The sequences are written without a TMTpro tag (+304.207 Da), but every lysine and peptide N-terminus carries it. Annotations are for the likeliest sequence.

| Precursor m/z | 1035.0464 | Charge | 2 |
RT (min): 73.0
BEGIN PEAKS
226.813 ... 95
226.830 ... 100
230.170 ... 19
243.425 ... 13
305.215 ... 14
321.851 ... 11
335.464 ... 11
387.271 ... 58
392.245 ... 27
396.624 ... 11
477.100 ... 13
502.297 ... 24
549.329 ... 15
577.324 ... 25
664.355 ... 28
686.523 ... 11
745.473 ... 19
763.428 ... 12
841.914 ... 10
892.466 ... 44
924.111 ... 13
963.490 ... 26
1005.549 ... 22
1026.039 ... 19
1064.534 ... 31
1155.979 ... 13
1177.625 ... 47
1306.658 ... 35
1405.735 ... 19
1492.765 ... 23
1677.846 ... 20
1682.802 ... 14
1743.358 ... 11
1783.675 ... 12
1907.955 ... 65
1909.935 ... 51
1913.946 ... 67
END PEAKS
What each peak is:
- 387.271: y3
- 1177.625: y11
- 892.466: b6
- 1306.658: y12
- 1064.534: y10
- 664.355: b4
- 392.245: b1
- 963.490: y9
- 577.324: b3
- 502.297: y4
- 1492.765: y14
- 1005.549: b7
- 1677.846: y16
- 1405.735: y13
- 1026.039: p-H2O++
- 549.329: a3
- 305.215: intact tag
- 1682.802: b14
- 763.428: b5
Best hit: SGQSVEITGFAGEDVLR (confidence 99%)
Modified residues: only the fixed ones | Chemical formula: C83[13C]7H146N22[15N]2O31 | Cleavages seen: 9 of 16 | Protein match: Putative ferrous iron transport protein A (feoA, Q6MLY7) | Species: Bdellovibrio bacteriovorus | Precursor neutral mass: 2068.078 Da | Order not shown by the fragments: G2-Q3, G9-E13, V15-R17

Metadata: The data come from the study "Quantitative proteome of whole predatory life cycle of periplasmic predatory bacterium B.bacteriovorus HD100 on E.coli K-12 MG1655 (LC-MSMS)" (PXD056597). Organism of origin: Bdellovibrio bacteriovorus HD100. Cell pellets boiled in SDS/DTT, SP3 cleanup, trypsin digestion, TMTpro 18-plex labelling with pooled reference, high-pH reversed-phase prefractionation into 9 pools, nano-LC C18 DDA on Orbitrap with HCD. Experimental condition: strain: HD100 and K-12 MG1655; material: cell pellet; genotype: wild type; medium: Ca/HEPES buffer. Digest: trypsin. Recorded on Orbitrap Fusion Lumos.